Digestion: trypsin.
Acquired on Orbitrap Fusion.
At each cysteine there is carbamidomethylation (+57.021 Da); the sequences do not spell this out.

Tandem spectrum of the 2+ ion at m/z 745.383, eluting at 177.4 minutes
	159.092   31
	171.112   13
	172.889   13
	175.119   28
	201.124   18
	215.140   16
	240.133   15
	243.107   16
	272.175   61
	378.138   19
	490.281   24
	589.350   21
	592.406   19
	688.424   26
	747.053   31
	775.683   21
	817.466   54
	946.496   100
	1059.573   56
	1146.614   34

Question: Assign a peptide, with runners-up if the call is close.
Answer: AGNTSLEEVVMALR, 0.90

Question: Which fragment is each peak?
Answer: y1 = 175.119 | y4 = 490.281 | y5 = 589.350 | y6 = 688.424 | y7 = 817.466 | y8 = 946.496 | y9 = 1059.573 | y10 = 1146.614 | b3 = 243.107 | int(SL) = 201.124